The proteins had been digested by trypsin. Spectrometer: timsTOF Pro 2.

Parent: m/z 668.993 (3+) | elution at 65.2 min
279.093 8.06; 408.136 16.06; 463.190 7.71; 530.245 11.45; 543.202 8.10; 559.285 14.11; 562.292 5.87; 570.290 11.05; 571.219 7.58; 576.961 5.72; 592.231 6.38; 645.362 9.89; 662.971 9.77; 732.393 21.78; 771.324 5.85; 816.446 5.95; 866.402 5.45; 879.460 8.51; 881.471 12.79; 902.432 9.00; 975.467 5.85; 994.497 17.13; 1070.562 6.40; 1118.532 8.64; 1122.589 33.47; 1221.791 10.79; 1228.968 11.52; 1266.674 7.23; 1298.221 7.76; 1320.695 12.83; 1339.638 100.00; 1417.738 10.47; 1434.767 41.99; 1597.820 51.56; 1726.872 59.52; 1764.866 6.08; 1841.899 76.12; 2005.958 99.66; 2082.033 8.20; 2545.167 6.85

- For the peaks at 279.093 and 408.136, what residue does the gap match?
  Delta = 129.043; match: glutamate (E) (residue mass 129.043).

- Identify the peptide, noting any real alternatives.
  1) YDEYVNVKDFSDKINR - 99%

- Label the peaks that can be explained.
  645.362 -> y(5) | 732.393 -> y(6) | 879.460 -> y(7) | 994.497 -> y(8) | 1122.589 -> y(9) | 1434.767 -> y(12) | 1597.820 -> y(13) | 1726.872 -> y(14) | 1841.899 -> y(15) | 279.093 -> b(2) | 408.136 -> b(3) | 1417.738 -> y(12)-NH3

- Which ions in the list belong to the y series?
  y5, y6, y7, y8, y9, y12, y13, y14 and y15.

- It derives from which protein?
  Programmed cell death 6-interacting protein (PDCD6IP, Q8WUM4), residues 291 to 306.

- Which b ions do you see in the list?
  b2 and b3.